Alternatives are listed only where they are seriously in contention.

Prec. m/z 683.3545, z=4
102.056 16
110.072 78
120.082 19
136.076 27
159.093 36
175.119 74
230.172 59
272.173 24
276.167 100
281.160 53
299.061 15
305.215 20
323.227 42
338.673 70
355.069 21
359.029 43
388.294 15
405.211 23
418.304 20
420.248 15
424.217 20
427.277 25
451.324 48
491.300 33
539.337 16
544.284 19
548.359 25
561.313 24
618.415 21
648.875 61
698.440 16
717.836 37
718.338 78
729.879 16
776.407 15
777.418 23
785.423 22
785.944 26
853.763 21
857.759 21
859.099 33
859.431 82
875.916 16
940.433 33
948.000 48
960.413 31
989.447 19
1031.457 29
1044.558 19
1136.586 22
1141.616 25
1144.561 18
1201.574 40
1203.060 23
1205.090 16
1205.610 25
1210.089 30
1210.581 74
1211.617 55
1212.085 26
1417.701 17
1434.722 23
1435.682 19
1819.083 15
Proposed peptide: [TMTpro]-K[TMTpro]DELSDWSLAGEDDRETR
Probability: 0.90
Formula: C103[13C]14H186N28[15N]4O42; Theoretical neutral mass: 2729.3753 Da; Error: +5.0 ppm; Intensity explained: 30%; Bond coverage: 8 of 17; From protein: RNA-binding protein FXR1 (Fxr1, Q61584); Position in protein: 445-462; Neutral mass: 2729.389 Da
Fragment assignments: 102.056 (imm(E)), 159.093 (imm(W)), 175.119 (y1), 276.167 (y2), 281.160 (y4^2+), 305.215 (whole tag), 338.673 (y5^2+), 405.211 (y3), 491.300 (b3^2+), 544.284 (y4-NH3), 561.313 (y4), 648.875 (b6^2+), 717.836 (y12^2+), 785.423 (b8^2+), 960.413 (y8-NH3)

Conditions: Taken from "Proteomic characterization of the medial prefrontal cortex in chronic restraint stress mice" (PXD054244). Sample: Mus musculus. The sample: material: medial prefrontal cortex. Digestion enzyme: trypsin. Spectra were acquired on Orbitrap Fusion Lumos.